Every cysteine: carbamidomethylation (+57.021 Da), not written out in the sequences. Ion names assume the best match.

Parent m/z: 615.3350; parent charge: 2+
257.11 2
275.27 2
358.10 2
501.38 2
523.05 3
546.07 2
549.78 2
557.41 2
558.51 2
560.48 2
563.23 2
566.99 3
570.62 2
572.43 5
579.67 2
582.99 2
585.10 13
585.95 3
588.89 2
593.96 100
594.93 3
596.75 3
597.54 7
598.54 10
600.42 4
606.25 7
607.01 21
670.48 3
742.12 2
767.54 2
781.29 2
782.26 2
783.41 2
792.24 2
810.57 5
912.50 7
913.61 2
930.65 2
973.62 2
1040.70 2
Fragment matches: 912.50 is b8 | 810.57 is y6 | 670.48 is b6 | 523.05 is y8^2 | 558.51 is y9^2 | 783.41 is b7 | 913.61 is b8 iso1
ID: NAAYHIIEK[+43.0058]K
Posterior probability: 65%
Other candidates: NAAYHIIEKK[+43.0058], probability 25%
The peaks do not settle the modification site.
Measured neutral mass: 1228.655 Da

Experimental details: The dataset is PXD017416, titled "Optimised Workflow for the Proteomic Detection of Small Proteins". The sample under study is from Bacillus subtilis subsp. subtilis str. 168. Conditions of this sample: strain: 168 trp+; material: cells; extract: Lys-C digest; method: LTQ Orbitrap Elite, CID. The data were collected using CID fragmentation. MS2 resolution: low (0.5 m/z tolerance).